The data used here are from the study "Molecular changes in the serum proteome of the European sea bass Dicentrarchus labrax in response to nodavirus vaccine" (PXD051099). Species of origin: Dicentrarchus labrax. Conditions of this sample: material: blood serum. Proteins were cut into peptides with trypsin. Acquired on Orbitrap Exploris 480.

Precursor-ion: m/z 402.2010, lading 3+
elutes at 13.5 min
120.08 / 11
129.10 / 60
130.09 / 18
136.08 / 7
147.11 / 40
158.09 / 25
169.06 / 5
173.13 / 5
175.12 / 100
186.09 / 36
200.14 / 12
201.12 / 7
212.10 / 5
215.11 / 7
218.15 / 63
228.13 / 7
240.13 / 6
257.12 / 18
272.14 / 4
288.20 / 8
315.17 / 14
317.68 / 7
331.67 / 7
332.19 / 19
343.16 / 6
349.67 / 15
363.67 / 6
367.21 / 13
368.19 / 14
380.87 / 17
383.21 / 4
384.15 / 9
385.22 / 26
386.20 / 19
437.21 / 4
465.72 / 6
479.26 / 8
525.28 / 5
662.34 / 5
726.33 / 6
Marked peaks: Imm-F = 120.08; y1-H2O = 129.10; y1-NH3 = 130.09; y1 = 147.11; y4 2+ = 240.13; y3-NH3 = 315.17; y3 = 332.19; b6 2+ = 363.67; p-CH4SO 3+ = 380.87; b7 2+ = 437.21; b8 2+ = 465.72; y4 = 479.26; b5-CH4SO = 525.28; b6-CH4SO = 662.34; b6 = 726.33
Proposed peptide: RPTM[+15.9949]SHFGQK, fairly high, 90%
Modifications: oxidation on M4 | Precursor mass error: -0.6 ppm | Share of listed intensity explained: 35% | Backbone bonds with an ion: 4 of 9 | Taxon: Dicentrarchus labrax | Precursor neutral mass: 1203.581 Da | Residues whose order the peaks leave open: R1-H6